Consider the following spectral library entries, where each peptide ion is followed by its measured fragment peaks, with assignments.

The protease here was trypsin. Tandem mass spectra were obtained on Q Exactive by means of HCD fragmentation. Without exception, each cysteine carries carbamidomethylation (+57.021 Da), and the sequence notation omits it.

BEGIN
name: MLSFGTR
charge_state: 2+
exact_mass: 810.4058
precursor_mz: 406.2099
|m/z|Abundance|assignment|
|---:|---:|---:|
|61.011|6||
|63.032|3||
|70.066|14||
|72.081|9||
|74.061|4|immonium T|
|84.081|5||
|86.097|51|immonium L/I|
|102.092|6||
|104.053|72|immonium M|
|110.071|4||
|120.081|11|immonium F|
|123.117|5||
|129.102|5||
|136.076|11||
|143.118|2||
|147.113|5||
|158.092|6|y1-NH3|
|169.133|3||
|172.115|40||
|175.119|12|y1|
|187.144|4||
|191.118|3||
|197.128|3||
|202.107|3||
|207.112|7|internal SF-CO|
|215.139|3||
|217.137|100|a2|
|235.108|3|internal SF|
|245.132|10|b2|
|259.140|4|y2-NH3|
|284.683|3||
|316.161|7|y3-NH3|
|333.187|11|y3|
|414.269|4||
|463.229|2|y4-NH3|
|480.255|11|y4|
|550.261|3|y5-NH3|
|567.287|64|y5|
|662.361|3|y6-H2O|
|680.371|14|y6|
END
Conf.: firm, 99%